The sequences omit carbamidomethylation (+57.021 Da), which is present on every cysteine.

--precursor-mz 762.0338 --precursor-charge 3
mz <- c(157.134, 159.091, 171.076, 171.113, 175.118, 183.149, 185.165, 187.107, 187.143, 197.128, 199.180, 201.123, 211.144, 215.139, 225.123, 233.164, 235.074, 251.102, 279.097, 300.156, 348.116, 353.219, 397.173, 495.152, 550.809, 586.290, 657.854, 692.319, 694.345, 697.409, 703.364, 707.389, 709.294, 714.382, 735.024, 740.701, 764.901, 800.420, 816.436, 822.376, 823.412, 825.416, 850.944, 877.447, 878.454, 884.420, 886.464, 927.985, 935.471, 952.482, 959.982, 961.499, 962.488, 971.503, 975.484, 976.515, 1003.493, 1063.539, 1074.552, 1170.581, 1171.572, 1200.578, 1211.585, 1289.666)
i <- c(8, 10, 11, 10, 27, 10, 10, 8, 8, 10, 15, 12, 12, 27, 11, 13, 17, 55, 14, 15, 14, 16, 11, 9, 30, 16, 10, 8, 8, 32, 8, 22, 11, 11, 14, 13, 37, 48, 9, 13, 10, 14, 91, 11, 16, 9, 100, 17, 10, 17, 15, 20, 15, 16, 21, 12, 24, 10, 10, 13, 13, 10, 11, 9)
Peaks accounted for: 886.464 -> y16^2+, 850.944 -> y15^2+, 251.102 -> a2, 800.420 -> y14^2+, 764.901 -> y13^2+, 550.809 -> y9^2+, 175.118 -> y1, 1003.493 -> y18^2+, 707.389 -> y12^2+, 927.985 -> y17-CH4SO^2+, 235.074 -> internal-SM(ox), 971.503 -> y18-CH4SO^2+, 959.982 -> y17^2+, 300.156 -> internal-AEV, 348.116 -> b3-H2O, 279.097 -> b2, 740.701 -> prec-CH4SO^3+, 877.447 -> y16-H2O^2+, 657.854 -> y11^2+, 495.152 -> b4-H2O
Suggested sequence: DYSM(ox)ATADVVDAEVRELVER - 99%
Mass error: +4.7 ppm | Bond coverage: 10 of 19 | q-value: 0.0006 | Precursor neutral mass: 2283.080 Da | Order not fixed by the main ion series: D1-Y2, V10-D11, A12-E19

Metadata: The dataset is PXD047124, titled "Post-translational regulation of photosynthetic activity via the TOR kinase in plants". Organism of origin: Nicotiana benthamiana. Experimental condition: material: leaf. Protease for the digest: trypsin. Mass spectrometer: Q Exactive. Fragmentation method: HCD.